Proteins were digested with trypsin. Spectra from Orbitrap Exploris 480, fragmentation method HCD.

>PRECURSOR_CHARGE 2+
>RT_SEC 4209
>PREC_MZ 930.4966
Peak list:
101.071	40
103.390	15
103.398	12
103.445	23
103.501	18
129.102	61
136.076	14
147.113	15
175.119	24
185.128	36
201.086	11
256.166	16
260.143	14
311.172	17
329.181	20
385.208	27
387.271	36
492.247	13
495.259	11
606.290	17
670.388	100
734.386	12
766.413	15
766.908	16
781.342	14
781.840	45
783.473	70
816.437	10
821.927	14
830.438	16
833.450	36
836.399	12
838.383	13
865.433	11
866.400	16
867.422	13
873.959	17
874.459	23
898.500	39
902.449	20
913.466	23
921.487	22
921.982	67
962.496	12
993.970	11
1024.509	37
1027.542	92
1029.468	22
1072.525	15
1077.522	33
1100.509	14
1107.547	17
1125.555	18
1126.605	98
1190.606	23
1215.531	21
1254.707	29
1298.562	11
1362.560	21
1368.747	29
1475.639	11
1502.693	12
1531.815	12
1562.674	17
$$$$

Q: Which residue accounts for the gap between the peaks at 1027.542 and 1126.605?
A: For a gap of 99.063, the match is valine (V), with residue mass 99.068.

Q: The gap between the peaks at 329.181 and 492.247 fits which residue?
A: Difference 163.066, in line with tyrosine (Y) (residue mass 163.063).

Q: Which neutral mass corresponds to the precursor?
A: In daltons, 1858.979, from (m/z − 1.00728) × 2.

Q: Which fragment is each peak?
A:
101.071	imm. Q
136.076	imm. Y
175.119	y1
311.172	b3-H2O
329.181	b3
387.271	y3
492.247	b4
606.290	b5
670.388	y6
734.386	b6
766.413	y13 2+
766.908	y13 2+ M+1
783.473	y7
821.927	y14-NH3 2+
830.438	y14 2+
833.450	b7
865.433	y15-NH3 2+
873.959	y15 2+
874.459	y15 2+ M+1
898.500	y8
921.487	precursor-H2O 2+
921.982	precursor-NH3 2+
962.496	b8
1027.542	y9
1077.522	b9
1126.605	y10
1190.606	b10
1254.707	y11
1368.747	y12
1531.815	y13

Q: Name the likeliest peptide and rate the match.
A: LSQYNKVEDIPADVLR
Confidence: 99%

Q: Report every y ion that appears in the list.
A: y1, y3, y6, y7, y8, y9, y10, y11, y12, y13, y14 and y15.